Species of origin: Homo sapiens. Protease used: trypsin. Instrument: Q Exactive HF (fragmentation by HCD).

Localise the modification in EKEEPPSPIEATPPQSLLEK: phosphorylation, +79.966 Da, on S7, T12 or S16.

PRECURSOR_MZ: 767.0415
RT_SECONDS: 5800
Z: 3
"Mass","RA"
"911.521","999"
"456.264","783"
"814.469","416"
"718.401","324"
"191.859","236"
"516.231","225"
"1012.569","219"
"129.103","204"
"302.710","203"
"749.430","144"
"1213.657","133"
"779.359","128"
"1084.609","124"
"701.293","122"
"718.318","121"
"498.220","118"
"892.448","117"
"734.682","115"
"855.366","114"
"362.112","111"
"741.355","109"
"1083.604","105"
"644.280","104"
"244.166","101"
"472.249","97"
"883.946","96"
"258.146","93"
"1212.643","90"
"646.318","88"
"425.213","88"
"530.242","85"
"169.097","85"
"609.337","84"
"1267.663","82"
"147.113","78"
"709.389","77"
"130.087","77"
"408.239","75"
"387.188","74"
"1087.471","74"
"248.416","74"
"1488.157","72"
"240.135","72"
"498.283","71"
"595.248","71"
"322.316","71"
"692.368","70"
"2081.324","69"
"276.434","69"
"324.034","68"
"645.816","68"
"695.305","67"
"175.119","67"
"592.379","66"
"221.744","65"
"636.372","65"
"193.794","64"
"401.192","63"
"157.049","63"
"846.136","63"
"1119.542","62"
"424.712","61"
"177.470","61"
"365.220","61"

Localization to S7 is in line with b11^2 at 644.280, y9 at 1012.569 and y10 at 1083.604; localization to T12 is not. Modification at S7 explains y8^2 at 456.264, y7 at 814.469 and y8 at 911.521; modification at S16 does not. site: S7 | peptide: EKEEPPS(+79.97)PIEATPPQSLLEK.

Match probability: 99%
Labelled peaks:
y8: 911.521
y8^2: 456.264
y7: 814.469
b4: 516.231
y9: 1012.569
y1-H2O: 129.103
b7-H3PO4: 779.359
y10 iso1: 1084.609
int PPS(+79.97)PIE: 701.293
b4-H2O: 498.220
y16^2: 892.448
int PPS(+79.97): 362.112
y10: 1083.604
b11^2: 644.280
b2: 258.146
y11: 1212.643
b12-H3PO4^2 iso1: 646.318
y1: 147.113
y1-NH3: 130.087
b3: 387.188
b9: 1087.471
b2-H2O: 240.135
b12-H3PO4^2: 645.816
int PPQSLL: 636.372